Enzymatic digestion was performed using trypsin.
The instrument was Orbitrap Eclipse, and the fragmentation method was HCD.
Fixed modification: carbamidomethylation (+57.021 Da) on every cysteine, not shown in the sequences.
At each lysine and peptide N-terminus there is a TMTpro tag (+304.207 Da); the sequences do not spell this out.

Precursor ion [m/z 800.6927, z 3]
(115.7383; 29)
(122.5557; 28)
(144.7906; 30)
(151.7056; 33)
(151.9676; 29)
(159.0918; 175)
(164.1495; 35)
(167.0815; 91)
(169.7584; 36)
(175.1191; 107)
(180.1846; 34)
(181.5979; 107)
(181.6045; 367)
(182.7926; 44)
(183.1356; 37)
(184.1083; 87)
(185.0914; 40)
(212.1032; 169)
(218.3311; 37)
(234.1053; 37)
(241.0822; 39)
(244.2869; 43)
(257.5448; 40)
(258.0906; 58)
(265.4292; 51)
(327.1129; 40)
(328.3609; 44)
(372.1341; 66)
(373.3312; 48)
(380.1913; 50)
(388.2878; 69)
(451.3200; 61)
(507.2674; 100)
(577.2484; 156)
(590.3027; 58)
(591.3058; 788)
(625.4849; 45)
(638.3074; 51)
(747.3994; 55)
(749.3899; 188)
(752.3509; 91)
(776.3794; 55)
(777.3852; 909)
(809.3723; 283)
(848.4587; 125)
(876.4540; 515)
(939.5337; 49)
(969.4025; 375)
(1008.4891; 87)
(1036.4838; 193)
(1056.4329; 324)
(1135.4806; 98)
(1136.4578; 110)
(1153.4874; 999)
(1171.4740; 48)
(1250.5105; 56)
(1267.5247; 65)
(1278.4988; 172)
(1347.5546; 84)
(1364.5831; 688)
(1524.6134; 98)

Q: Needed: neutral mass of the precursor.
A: Neutral mass: 2399.056 Da; formula: (m/z − 1.00728) × 3.

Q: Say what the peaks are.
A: y(10) 1153.4874 | b(4) 777.3852 | b(3) 591.3058 | y(12) 1364.5831 | b(5) 876.4540 | y(8) 969.4025 | y(9) 1056.4329 | y(7) 809.3723 | b(6) 1036.4838 | a(4) 749.3899 | immonium W 159.0918 | int(PN) 212.1032 | y(10) 2+ 577.2484 | a(5) 848.4587 | y(10)-NH3 1136.4578 | y(1) 175.1191 | y(4) 507.2674 | y(10)-H2O 1135.4806 | y(13) 1524.6134 | y(6) 752.3509 | int(PS-H2O) 167.0815 | int(PN-CO) 184.1083 | a(6) 1008.4891 | y(12)-NH3 1347.5546 | int(CPN) 372.1341 | y(11) 1267.5247 | int(CP) 258.0906 | y(11)-NH3 1250.5105 | y(5) 638.3074 | int(PS) 185.0914

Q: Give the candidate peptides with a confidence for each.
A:
  NGDWVCPNPSCGNMNFAR (confidence 0.99)

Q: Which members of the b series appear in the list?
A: b3, b4, b5 and b6.